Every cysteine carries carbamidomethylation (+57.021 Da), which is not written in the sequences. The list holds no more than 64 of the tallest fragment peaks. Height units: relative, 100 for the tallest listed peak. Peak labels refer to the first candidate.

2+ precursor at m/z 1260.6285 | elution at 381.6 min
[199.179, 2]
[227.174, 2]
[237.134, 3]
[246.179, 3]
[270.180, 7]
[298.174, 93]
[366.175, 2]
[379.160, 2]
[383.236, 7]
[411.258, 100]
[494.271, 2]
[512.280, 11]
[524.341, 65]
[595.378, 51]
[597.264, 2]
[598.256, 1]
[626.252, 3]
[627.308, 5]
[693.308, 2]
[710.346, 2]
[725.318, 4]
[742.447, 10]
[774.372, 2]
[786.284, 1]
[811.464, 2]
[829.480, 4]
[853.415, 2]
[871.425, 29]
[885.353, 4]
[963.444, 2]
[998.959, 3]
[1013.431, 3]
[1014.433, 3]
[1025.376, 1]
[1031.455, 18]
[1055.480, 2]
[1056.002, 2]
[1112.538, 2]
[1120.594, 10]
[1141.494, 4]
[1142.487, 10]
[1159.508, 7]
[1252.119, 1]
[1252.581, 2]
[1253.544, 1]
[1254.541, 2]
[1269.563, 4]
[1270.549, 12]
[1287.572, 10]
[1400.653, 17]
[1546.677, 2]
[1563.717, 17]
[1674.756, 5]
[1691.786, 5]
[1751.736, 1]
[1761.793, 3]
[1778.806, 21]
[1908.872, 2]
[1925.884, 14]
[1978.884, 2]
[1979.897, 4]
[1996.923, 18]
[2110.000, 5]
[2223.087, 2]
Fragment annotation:
ion	m/z
y2 +VK	246.179
y3 +H	383.236
y4 +E	512.280
y5 +D	627.308
y6 +F	774.372
y7 +P	871.425
y8 +C	1031.455
y9 +Q	1159.508
y10 +Q	1287.572
y11 +L	1400.653
y12 +Y	1563.717
y13 +Q	1691.786
y14 +S	1778.806
y15 +F	1925.884
y15++	963.444
y16 +A	1996.923
y16++	998.959
y17 +I	2110.000
y18 +L	2223.087
b3 +[Formyl]-GLV	298.174
b4 +L	411.258
b5 +I	524.341
b6 +A	595.378
b7 +F	742.447
b8 +S	829.480
b10 +QY	1120.594
y4-H2O	494.271
y7-H2O	853.415
y8-H2O	1013.431
y8-NH3	1014.433
y9-H2O	1141.494
y9-NH3	1142.487
y10-H2O	1269.563
y10-NH3	1270.549
y12-NH3	1546.677
y13-NH3	1674.756
y14-NH3	1761.793
y15-NH3	1908.872
y16-H2O	1978.884
y16-NH3	1979.897
b8-H2O	811.464
a3	270.180
precursor-NH3++	1252.119
int(LI-CO)	199.179
int(LI)	227.174
int(HV)	237.134
int(EHV)	366.175
int(SQY)	379.160
int(PFDEH)	626.252
int(PFDEHV)	725.318
Ranked matches:
1. [Formyl]-GLVLIAFSQYLQQCPFDEHVK, strong, 90%
Modifications: formylation on the N-terminus; Intensity explained: 96%; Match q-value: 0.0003; From protein: Albumin (ALB, P02769); Protein's organism: Bos taurus

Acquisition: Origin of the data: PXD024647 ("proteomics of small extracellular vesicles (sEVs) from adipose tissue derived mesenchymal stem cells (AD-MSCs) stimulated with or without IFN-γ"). The origin of the sample is Homo sapiens. Conditions of this sample: strain: adipose tissue-derived mesenchymal stem cells (passage 4); material: small extracellular vesicles from culture supernatant; treatment: interferon gamma pre-conditioning; medium: serum-free advanced DMEM with GlutaMAX; time: 48 h conditioning; extract: ultracentrifugation-enriched small extracellular vesicles, tryptic digest. The digest was prepared with trypsin. Source instrument: Q Exactive HF.